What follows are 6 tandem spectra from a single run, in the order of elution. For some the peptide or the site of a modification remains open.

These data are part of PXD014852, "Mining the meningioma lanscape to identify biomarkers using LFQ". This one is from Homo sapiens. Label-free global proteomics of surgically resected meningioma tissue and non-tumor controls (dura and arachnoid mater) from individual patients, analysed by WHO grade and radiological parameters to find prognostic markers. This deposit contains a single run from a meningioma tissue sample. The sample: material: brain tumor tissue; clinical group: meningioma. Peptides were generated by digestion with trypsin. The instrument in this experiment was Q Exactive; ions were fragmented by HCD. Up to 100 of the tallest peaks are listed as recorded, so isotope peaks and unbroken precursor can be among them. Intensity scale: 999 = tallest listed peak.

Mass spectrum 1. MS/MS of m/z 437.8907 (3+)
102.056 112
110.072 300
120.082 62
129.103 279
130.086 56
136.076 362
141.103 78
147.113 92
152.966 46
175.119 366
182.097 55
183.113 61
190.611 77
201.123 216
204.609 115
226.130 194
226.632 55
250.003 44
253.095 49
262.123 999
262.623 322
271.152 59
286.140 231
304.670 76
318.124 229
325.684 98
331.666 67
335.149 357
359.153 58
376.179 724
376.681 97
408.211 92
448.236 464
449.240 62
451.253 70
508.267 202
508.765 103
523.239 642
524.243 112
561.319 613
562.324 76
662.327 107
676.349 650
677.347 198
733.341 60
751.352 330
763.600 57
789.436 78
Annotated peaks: 175.12 -> y1 | 335.15 -> y2 | 448.24 -> y3 | 561.32 -> y4 | 676.35 -> y5 | 789.44 -> y6 | 271.15 -> b2 | 408.21 -> b3 | 204.61 -> b3^2+ | 523.24 -> b4 | 262.12 -> b4^2+ | 751.35 -> b6 | 376.18 -> b6^2+ | 318.12 -> y2-NH3 | 733.34 -> b6-H2O | 253.10 -> internal-HD | 110.07 -> immonium H | 262.62 -> b4^2+ 13C | 376.68 -> b6^2+ 13C | 449.24 -> y3 13C | 524.24 -> b4 13C | 562.32 -> y4 13C | 677.35 -> y5 13C
Candidates:
1. NRHDLDLIC(+57.02)R, probability 99%

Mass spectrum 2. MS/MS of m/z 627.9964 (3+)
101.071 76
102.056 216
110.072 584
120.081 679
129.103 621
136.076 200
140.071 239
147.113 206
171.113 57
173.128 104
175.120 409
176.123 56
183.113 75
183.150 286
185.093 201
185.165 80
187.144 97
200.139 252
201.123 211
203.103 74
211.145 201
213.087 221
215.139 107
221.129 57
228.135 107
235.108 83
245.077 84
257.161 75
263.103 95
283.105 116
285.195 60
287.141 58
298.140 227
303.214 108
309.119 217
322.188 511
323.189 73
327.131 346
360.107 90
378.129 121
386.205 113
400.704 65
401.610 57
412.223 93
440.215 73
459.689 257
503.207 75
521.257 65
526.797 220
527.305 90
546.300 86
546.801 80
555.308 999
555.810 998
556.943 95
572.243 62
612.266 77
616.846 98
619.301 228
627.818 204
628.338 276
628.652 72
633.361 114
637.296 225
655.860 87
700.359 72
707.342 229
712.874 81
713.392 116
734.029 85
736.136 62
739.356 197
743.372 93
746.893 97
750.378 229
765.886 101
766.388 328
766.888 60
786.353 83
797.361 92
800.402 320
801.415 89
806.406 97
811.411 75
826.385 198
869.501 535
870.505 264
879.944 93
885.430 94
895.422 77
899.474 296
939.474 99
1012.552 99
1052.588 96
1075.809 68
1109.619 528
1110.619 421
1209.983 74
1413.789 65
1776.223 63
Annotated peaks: 175.12 -> y1 | 303.21 -> y2 | 800.40 -> y6 | 400.70 -> y6^2+ | 899.47 -> y7 | 1012.55 -> y8 | 1109.62 -> y9 | 555.31 -> y9^2+ | 712.87 -> y12^2+ | 546.30 -> y9-H2O^2+ | 213.09 -> b2-H2O | 327.13 -> b3-H2O | 440.22 -> b4-H2O | 102.06 -> a1 | 203.10 -> a2 | 110.07 -> immonium H | 176.12 -> y1 13C | 546.80 -> y9-H2O^2+ 13C | 555.81 -> y9^2+ 13C | 1110.62 -> y9 13C
Candidates:
1. ETNLDSLPLVDTH(+57.02)SKR, probability 35%

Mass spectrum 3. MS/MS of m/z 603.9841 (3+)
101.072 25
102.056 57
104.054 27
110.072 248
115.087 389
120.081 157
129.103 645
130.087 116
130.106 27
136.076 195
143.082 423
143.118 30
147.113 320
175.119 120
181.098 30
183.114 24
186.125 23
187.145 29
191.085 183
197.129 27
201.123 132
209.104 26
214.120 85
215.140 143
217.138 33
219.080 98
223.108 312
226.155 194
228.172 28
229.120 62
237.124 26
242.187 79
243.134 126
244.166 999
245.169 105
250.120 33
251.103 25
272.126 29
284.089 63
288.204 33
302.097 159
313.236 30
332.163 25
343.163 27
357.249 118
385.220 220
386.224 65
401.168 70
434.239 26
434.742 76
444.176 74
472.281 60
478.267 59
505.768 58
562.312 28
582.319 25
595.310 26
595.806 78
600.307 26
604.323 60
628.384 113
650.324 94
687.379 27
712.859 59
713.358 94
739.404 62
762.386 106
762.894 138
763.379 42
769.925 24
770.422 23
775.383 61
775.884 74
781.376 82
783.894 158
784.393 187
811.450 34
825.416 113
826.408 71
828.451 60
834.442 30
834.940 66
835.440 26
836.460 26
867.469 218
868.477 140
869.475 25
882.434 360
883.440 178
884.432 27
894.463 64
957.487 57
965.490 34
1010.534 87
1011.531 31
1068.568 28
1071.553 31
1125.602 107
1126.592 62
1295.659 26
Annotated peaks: 147.11 -> y1 | 244.17 -> y2 | 628.38 -> y5 | 1068.57 -> y9 | 1125.60 -> y10 | 769.93 -> y14^2+ | 834.44 -> y15^2+ | 143.08 -> b1 | 272.13 -> b2 | 444.18 -> b4 | 1295.66 -> b12 | 783.89 -> b14^2+ | 129.10 -> y1-H2O | 130.09 -> y1-NH3 | 226.16 -> y2-H2O | 825.42 -> y15-H2O^2+ | 775.38 -> b14-NH3^2+ | 115.09 -> a1 | 385.22 -> internal-DIR | 102.06 -> immonium E | 130.11 -> y1-H2O 13C | 245.17 -> y2 13C | 386.22 -> internal-DIR 13C | 770.42 -> y14^2+ 13C | 775.88 -> b14-NH3^2+ 13C | 784.39 -> b14^2+ 13C
Candidates:
1. (+43.01)-VEGDLKGPEVDIRDPK, probability 90%

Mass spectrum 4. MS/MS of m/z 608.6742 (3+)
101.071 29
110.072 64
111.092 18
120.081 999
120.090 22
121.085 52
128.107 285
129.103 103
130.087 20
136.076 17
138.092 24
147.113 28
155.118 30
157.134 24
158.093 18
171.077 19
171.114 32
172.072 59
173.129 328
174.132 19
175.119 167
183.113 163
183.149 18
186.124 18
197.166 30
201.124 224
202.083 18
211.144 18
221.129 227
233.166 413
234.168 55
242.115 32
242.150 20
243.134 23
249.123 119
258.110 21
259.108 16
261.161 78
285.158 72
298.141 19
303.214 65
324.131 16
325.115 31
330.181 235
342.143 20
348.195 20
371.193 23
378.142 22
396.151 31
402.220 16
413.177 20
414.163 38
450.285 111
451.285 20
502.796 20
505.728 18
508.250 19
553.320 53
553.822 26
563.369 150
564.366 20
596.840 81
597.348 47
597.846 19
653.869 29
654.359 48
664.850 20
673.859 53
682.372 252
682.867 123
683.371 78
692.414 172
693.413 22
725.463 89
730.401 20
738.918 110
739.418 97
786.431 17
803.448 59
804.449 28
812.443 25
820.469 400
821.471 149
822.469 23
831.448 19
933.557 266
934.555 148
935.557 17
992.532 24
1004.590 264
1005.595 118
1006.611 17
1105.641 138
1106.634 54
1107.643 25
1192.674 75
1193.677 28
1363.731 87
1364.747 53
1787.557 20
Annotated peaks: 175.12 -> y1 | 303.21 -> y2 | 450.29 -> y3 | 563.37 -> y4 | 692.41 -> y5 | 820.47 -> y6 | 933.56 -> y7 | 1004.59 -> y8 | 502.80 -> y8^2+ | 1105.64 -> y9 | 553.32 -> y9^2+ | 1192.67 -> y10 | 596.84 -> y10^2+ | 653.87 -> y11^2+ | 1363.73 -> y12 | 682.37 -> y12^2+ | 738.92 -> y13^2+ | 812.44 -> y14^2+ | 201.12 -> b2 | 348.20 -> b3 | 158.09 -> y1-NH3 | 803.45 -> y6-NH3 | 402.22 -> y6-NH3^2+ | 673.86 -> y12-NH3^2+ | 730.40 -> y13-NH3^2+ | 183.11 -> b2-H2O | 330.18 -> b3-H2O | 173.13 -> a2 | 171.11 -> internal-IG | 172.07 -> internal-GN | 202.08 -> internal-NS | 221.13 -> internal-TF-CO | 233.17 -> internal-FI-CO | 242.15 -> internal-IQ | 243.13 -> internal-EL | 249.12 -> internal-TF | 258.11 -> internal-QE | 261.16 -> internal-FI | 285.16 -> internal-IGN | 371.19 -> internal-IQE | 101.07 -> immonium Q | 120.08 -> immonium F | 121.09 -> immonium F 13C | 174.13 -> a2 13C | 234.17 -> internal-FI-CO 13C | 451.29 -> y3 13C | 553.82 -> y9^2+ 13C | 693.41 -> y5 13C | 739.42 -> y13^2+ 13C | 804.45 -> y6-NH3 13C | 821.47 -> y6 13C | 822.47 -> y6 13C2 | 934.56 -> y7 13C | 935.56 -> y7 13C2 | 1005.60 -> y8 13C | 1193.68 -> y10 13C
Candidates:
1. VTFIGNSTAIQELFKR, probability 99%

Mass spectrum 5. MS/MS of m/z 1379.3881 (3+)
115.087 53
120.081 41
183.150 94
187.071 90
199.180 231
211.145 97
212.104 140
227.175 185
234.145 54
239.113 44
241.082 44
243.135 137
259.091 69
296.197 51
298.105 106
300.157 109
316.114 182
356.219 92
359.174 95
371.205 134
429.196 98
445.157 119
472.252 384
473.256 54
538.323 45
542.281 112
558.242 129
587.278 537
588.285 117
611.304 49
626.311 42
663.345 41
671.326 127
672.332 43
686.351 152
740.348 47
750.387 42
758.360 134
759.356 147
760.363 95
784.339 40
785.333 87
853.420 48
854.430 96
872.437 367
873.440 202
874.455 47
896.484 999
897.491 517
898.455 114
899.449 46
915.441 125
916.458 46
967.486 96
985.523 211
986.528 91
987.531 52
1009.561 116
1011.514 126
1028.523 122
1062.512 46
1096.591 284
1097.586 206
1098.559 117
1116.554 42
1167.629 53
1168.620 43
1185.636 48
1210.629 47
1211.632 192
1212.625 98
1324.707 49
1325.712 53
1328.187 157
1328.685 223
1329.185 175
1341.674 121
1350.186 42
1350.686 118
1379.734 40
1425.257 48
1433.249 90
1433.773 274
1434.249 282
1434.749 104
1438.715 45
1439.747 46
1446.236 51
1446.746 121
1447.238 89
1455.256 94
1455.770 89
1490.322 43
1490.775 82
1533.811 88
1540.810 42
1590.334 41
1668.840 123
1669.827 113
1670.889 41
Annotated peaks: 234.15 -> y2 | 371.21 -> y3 | 472.25 -> y4 | 587.28 -> y5 | 686.35 -> y6 | 896.48 -> y8 | 1009.56 -> y9 | 1096.59 -> y10 | 1211.63 -> y11 | 1439.75 -> y13 | 1540.81 -> y14 | 227.18 -> b2 | 356.22 -> b3 | 542.28 -> b5 | 671.33 -> b6 | 758.36 -> b7 | 1324.71 -> b12 | 985.52 -> b18^2+ | 1446.24 -> y26-NH3^2+ | 740.35 -> b7-H2O | 1210.63 -> b11-NH3 | 199.18 -> a2 | 183.15 -> internal-LP-CO | 187.07 -> internal-EG | 211.15 -> internal-LP | 212.10 -> internal-PN | 239.11 -> internal-TH | 241.08 -> internal-EE-H2O | 243.14 -> internal-LE | 259.09 -> internal-EE | 298.11 -> internal-EGE-H2O | 300.16 -> internal-LEG | 316.11 -> internal-EGE | 359.17 -> internal-PNF | 429.20 -> internal-LEGE | 445.16 -> internal-EGEE | 663.35 -> internal-PLVDTH | 120.08 -> immonium F | 473.26 -> y4 13C | 588.29 -> y5 13C | 672.33 -> b6 13C | 759.36 -> b7 13C | 760.36 -> b7 13C2 | 897.49 -> y8 13C | 1097.59 -> y10 13C | 1212.63 -> y11 13C | 1325.71 -> b12 13C | 1446.75 -> y26-NH3^2+ 13C | 1447.24 -> y26-NH3^2+ 13C2
Candidates:
1. LLEGEESRISLPLPNFSSLNLRETN(+0.98)LDSLPLVDTHSK picked at isotope +1, probability 80%
2. LLEGEESRISLPLPNFSSLN(+0.98)LRETNLDSLPLVDTHSK picked at isotope +1, probability 5%

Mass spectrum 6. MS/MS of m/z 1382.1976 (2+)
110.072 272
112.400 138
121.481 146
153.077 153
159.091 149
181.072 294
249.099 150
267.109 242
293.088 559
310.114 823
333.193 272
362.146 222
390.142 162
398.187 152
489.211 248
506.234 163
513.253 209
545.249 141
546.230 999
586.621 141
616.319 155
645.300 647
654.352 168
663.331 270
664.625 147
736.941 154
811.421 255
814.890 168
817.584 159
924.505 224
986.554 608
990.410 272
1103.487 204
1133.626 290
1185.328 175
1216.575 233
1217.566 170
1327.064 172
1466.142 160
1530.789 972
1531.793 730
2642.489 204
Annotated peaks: 333.19 -> y2 | 663.33 -> y5 | 986.55 -> y8 | 1133.63 -> y9 | 1530.79 -> y12 | 181.07 -> b1 | 310.11 -> b2 | 506.23 -> b4 | 545.25 -> b5-H2O | 990.41 -> b9-NH3 | 1103.49 -> b10-NH3 | 1216.58 -> b11-NH3 | 153.08 -> a1 | 513.25 -> internal-PVGVC(+57.02) | 110.07 -> immonium H | 159.09 -> immonium W | 1531.79 -> y12 13C
Candidates:
1. (+43.01)-HEPVGVC(+57.02)GQIIPWNFPLLMQAWK, probability 40%